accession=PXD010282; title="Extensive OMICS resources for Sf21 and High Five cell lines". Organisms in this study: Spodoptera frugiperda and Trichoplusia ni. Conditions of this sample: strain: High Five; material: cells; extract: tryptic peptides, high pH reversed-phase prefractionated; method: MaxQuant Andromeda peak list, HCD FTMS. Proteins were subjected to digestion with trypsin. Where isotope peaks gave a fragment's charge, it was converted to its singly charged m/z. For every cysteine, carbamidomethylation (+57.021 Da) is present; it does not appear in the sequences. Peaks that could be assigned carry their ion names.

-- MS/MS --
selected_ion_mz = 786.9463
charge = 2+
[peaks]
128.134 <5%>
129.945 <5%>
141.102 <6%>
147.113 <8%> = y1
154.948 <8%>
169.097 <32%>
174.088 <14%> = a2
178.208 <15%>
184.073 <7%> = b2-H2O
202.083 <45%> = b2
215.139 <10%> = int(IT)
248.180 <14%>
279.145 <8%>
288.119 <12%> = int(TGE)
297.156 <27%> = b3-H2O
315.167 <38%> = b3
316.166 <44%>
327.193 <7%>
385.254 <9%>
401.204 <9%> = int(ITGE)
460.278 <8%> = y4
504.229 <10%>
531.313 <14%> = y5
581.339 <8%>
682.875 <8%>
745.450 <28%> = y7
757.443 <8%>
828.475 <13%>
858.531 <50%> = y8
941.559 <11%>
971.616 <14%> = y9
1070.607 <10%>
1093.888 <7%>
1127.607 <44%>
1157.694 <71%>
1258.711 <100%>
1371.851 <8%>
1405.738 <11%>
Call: NSITGEIITLAEAIK (prob. 0.99)
PTMs: none
Theoretical neutral mass: 1571.8770 Da
Explained intensity: 38%
Protein: Uncharacterized protein LOC113494126 isoform X1 (LOC113494126, A0A7E5VIJ3)
Position in protein: 4481-4495
Measured neutral mass: 1571.878 Da